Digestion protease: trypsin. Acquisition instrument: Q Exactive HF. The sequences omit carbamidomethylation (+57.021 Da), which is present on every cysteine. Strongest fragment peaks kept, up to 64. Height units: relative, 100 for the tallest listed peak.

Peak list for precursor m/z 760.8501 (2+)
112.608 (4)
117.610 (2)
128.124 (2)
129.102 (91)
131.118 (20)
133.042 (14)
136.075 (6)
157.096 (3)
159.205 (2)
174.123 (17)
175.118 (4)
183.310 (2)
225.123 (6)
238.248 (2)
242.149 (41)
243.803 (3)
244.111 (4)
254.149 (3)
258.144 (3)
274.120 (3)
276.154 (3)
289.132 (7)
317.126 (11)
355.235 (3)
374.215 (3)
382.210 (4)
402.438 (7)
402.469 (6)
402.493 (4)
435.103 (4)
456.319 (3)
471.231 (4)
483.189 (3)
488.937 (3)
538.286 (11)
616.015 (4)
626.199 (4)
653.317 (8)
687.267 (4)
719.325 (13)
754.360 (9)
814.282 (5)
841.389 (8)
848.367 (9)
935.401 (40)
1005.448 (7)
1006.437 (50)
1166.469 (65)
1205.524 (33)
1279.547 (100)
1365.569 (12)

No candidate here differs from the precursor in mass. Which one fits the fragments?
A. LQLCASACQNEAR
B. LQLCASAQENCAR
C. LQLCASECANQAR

Chosen: C (LQLCASECANQAR).

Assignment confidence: very strong, 99%
Peak identities:
133.042: Imm-C(cam)
175.118: y1
225.123: b2-NH3
242.149: b2
274.120: int(LC)
355.235: b3
374.215: y3
471.231: y4-NH3
719.325: y6
848.367: y7
935.401: y8
1006.437: y9
1166.469: y10
1279.547: y11